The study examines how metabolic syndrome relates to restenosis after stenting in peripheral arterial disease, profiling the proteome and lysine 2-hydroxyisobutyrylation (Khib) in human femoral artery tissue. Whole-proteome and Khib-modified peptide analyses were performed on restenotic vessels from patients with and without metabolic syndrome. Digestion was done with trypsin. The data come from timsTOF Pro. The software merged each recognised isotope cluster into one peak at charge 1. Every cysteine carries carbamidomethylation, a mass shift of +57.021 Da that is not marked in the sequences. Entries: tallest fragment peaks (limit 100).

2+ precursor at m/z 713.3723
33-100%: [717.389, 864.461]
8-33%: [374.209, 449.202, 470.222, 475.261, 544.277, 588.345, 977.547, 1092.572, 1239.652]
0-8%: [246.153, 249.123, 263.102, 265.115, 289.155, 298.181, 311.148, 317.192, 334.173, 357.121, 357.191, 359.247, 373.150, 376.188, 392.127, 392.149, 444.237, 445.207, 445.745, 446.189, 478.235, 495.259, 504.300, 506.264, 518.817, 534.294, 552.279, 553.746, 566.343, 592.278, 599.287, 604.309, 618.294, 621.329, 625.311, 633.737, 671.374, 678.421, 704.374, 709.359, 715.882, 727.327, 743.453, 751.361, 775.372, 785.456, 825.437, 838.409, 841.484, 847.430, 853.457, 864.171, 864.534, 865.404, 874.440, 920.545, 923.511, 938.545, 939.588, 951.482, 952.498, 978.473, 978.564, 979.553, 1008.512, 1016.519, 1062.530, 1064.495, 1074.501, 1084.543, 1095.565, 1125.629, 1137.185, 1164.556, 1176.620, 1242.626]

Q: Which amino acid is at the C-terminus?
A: R (arginine).

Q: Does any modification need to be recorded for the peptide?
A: No, there is none to report.

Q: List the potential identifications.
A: SVFDIFELTGAAR
Confidence: very strong, 99%

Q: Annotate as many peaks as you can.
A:
864.461: y8
717.389: y7
475.261: y5
588.345: y6
1092.572: y10
449.202: b4
544.277: b5-H2O
977.547: y9
1239.652: y11
374.209: y4
838.409: b7
376.188: int. FDI
357.191: y4-NH3
334.173: b3
951.482: b8
709.359: b6
263.102: int. FD
704.374: prec-H2O^2
847.430: y8-NH3
317.192: y3
246.153: y2

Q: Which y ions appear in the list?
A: y2, y3, y4, y5, y6, y7, y8, y9, y10 and y11.

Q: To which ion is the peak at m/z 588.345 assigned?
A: m/z 588.345: y6, the last 6 residues (LTGAAR), charge 1+.

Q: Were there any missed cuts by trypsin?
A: None were missed.